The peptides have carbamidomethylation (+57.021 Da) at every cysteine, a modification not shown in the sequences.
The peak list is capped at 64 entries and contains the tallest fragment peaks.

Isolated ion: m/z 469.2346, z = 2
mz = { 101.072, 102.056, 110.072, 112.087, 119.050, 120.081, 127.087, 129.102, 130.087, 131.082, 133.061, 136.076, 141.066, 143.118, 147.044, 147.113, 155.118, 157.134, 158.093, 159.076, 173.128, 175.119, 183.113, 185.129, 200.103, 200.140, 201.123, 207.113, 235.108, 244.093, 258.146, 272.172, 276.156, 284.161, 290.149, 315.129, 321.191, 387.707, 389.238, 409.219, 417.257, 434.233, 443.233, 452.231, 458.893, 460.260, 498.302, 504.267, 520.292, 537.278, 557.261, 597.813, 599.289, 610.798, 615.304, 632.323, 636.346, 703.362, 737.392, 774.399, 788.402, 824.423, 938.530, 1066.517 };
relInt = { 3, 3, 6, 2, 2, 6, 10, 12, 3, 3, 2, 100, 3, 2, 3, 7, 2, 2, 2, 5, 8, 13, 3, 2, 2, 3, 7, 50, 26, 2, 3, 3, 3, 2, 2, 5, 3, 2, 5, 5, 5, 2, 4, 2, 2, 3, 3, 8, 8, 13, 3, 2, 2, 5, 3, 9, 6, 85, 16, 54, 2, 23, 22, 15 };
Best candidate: YAAQDLEK 0.99
Mods: none; Formula: C41H64N10O15; Precursor error: -0.7 ppm; Bond coverage: 7 of 7; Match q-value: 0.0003
Identified fragments: y1 (147.113), y2 (276.156), y3 (389.238), y4 (504.267), y5 (632.323), y6 (703.362), y7 (774.399), y7²⁺ (387.707), b2 (235.108), y1-H2O (129.102), y1-NH3 (130.087), y2-H2O (258.146), y5-NH3 (615.304), a2 (207.113), internal AQ (200.103), internal QD (244.093), internal AQD (315.129), imm Q (101.072), imm E (102.056), imm Y (136.076)

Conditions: In terms of species, the sample is from Pseudomonas aeruginosa BWHPSA046. Recorded for this sample: strain: PAO1; material: total cell lysate; extract: streptavidin enrichment of desthiobiotin-clicked proteins. The proteins underwent trypsin digestion. Source instrument: Q Exactive Plus. The software merged each recognised isotope cluster into one peak at charge 1.